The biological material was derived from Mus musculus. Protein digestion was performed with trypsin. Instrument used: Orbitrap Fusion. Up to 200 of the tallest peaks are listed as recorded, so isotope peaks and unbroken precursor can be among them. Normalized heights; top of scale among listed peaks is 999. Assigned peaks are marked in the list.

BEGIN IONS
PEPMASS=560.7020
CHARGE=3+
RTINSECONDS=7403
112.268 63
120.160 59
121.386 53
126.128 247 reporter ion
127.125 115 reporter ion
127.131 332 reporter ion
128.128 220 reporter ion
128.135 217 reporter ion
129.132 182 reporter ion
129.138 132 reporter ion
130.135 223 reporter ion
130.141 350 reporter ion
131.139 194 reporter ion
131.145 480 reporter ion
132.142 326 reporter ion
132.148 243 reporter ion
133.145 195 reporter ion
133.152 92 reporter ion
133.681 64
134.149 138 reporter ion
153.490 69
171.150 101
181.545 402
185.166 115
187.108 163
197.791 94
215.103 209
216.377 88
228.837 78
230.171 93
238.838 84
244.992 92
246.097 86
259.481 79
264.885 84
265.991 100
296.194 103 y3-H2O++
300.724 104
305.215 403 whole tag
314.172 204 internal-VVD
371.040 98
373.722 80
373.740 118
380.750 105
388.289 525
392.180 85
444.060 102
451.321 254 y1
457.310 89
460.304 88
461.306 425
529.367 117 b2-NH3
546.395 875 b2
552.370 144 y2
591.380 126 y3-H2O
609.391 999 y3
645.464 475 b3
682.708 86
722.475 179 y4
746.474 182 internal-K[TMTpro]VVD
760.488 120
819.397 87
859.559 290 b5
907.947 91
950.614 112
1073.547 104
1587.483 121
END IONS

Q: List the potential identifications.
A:
* LK[TMTpro]VVDVIGTK[TMTpro] 0.98

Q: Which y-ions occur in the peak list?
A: y1, y2, y3 and y4.